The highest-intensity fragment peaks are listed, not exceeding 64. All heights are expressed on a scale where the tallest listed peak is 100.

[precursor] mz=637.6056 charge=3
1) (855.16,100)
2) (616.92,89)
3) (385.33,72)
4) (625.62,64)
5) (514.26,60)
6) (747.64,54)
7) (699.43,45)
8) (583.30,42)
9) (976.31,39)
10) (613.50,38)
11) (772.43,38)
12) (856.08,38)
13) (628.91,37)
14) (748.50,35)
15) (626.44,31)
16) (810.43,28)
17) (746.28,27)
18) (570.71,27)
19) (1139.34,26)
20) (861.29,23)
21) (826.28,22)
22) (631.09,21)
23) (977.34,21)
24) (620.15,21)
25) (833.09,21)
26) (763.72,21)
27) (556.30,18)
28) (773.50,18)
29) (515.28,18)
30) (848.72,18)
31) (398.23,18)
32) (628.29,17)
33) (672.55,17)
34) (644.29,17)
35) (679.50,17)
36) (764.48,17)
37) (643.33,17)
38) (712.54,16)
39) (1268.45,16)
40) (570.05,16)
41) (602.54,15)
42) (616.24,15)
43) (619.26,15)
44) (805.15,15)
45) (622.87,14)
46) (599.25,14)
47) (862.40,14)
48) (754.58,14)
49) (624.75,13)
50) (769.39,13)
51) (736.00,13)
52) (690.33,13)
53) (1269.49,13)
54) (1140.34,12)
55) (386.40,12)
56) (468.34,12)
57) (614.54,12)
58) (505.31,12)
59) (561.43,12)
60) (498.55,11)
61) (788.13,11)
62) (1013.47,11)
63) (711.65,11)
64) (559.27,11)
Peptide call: GPGDASNFDDYEEEPLR 99%
PTMs: none
Monoisotopic mass: 1909.7966 Da
Error: -0.9 ppm
Cleavages seen: 9 of 16
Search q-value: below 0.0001
Observed mass: 1909.795 Da
Order taken from the database: G1-A5, S6-N7, P15-R17
Assigned peaks: y3 385.33, y4 514.26, y5 643.33, y6 772.43, y7 2+ 468.34, y9 2+ 583.30, b5 398.23, b7 599.25, b8 746.28, b9 861.29, b10 976.31, b11 1139.34, b11 2+ 570.71, b12 1268.45, b13 2+ 699.43, b14 2+ 763.72, b12-H2O 2+ 625.62, b13-H2O 2+ 690.33, y3 isotope 386.40, y4 isotope 515.28, y6 isotope 773.50, b9 isotope 862.40, b10 isotope 977.34, b11 isotope 1140.34, b12 isotope 1269.49

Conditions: This sample is of Magallana gigas origin. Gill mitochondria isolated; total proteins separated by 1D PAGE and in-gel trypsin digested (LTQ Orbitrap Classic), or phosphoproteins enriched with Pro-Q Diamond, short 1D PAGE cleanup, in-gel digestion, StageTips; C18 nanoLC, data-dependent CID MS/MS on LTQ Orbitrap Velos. Experimental condition: material: gill mitochondria; extract: phosphoprotein-enriched mitochondrial proteins. Proteolysis: trypsin. Fragment tolerance: 0.5 m/z.